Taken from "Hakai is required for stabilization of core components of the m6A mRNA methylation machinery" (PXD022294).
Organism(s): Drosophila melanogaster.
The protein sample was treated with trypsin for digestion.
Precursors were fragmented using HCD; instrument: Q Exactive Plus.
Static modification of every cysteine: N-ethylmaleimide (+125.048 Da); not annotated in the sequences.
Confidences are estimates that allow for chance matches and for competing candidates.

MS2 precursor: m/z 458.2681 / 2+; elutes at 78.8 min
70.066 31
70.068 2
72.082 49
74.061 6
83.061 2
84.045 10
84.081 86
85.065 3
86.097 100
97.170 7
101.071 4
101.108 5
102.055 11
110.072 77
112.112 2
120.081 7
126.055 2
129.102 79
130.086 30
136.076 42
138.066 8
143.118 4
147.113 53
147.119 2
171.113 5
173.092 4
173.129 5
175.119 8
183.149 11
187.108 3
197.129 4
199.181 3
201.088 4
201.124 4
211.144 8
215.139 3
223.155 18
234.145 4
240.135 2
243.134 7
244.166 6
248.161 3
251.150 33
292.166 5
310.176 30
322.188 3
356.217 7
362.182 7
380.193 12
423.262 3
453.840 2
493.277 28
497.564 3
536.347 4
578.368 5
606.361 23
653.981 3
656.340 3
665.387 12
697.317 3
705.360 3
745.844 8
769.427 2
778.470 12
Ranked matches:
1) HLEIIYK	almost certain, 99%
Mods: none; Elemental formula: C44H70N10O11; Intensity explained: 75%; Backbone bonds with an ion: 6 of 6; Neutral mass: 914.522 Da; Stretches of unproven order: none
Interpreted peaks:
147.113,y1 +K
310.176,y2 +Y
423.262,y3 +I
536.347,y4 +I
665.387,y5 +E
778.470,y6 +L
251.150,b2 +HL
380.193,b3 +E
493.277,b4 +I
606.361,b5 +I
769.427,b6 +Y
129.102,y1-H2O
130.086,y1-NH3
292.166,y2-H2O
362.182,b3-H2O
223.155,a2
578.368,a5
215.139,internal-LE-CO
243.134,internal-LE
356.217,internal-LEI
84.045,E-H2O immonium
84.081,K-NH3 immonium
86.097,L/I immonium
101.108,K immonium
102.055,E immonium
110.072,H immonium
136.076,Y immonium